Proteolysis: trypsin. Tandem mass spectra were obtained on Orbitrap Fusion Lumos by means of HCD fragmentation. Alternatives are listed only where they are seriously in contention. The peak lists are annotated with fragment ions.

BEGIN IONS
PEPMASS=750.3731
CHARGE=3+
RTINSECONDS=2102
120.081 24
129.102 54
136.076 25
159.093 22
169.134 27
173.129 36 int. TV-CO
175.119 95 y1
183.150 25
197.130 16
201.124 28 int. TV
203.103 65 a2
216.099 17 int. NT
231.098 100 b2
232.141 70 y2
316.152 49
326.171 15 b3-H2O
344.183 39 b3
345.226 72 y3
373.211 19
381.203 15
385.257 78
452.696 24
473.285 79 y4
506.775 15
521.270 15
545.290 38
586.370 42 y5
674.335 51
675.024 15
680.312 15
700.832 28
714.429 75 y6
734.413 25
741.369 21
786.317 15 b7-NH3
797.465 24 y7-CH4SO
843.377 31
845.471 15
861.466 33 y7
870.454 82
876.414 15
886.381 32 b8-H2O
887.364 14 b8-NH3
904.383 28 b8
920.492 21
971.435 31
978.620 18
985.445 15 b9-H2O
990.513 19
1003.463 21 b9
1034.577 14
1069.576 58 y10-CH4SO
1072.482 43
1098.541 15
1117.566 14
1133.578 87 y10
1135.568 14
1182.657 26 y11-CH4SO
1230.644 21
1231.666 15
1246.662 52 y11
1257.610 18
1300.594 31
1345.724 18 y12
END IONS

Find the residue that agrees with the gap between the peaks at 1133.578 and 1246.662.
They sit 113.084 apart, and that matches leucine or isoleucine (L/I) (residue mass 113.084).

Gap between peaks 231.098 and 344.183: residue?
The step is 113.085; leucine or isoleucine (L/I) has residue mass 113.084 and matches it.

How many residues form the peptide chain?
Length: 20 residues.

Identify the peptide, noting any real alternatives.
TELAC(cam)NNTVIGSQM(ox)QLQLGR (confident, 99%)